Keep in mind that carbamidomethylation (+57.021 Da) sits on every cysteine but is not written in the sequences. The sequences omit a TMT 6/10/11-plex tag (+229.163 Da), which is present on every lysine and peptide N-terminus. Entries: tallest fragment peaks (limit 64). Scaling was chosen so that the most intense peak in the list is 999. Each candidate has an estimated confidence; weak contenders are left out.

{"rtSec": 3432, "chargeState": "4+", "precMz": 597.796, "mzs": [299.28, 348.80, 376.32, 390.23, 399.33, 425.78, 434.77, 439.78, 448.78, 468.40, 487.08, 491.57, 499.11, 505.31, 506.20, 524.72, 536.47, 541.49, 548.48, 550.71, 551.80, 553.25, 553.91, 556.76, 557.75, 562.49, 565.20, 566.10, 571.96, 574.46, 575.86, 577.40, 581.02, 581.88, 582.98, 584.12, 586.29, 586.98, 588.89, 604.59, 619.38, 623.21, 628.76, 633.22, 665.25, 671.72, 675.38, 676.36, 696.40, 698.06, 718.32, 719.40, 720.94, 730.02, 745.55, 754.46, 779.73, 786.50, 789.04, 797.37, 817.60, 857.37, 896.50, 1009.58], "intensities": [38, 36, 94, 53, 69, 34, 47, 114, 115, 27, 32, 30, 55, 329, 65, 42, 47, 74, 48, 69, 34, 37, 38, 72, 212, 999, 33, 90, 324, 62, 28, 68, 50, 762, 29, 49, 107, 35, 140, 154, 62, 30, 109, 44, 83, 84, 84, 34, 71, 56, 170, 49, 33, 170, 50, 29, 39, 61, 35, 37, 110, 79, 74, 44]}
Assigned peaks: {"y2": 505.31, "y12+++": 557.75, "b4": 718.32, "y10++": 730.02, "y3": 604.59, "b5": 817.60, "y3-H2O or b3-NH3": 586.29, "y1": 376.32, "y4": 675.38, "y8++": 574.46, "y11++": 786.50, "b4 iso1": 719.40, "y4 iso1": 676.36}
Interpretation: EFPDVLECTM(ox)SHAVEK + a sodium ion in place of a proton (+21.982 Da) (site open)
Confidence: 0.90
From protein: Glutamate--cysteine ligase regulatory subunit (Gclm, O09172)

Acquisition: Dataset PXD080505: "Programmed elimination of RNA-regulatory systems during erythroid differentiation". Species listed for the study: Homo sapiens and Mus musculus. Sample details: material: sorted blood reticulocytes; method: TMT multiplexed, SPS-MS3 with FAIMS; fraction: BPRP fraction 03. For digestion, trypsin was used. The peptide ions were fragmented by CID. Low-resolution MS/MS; allow 0.5 m/z on fragment masses.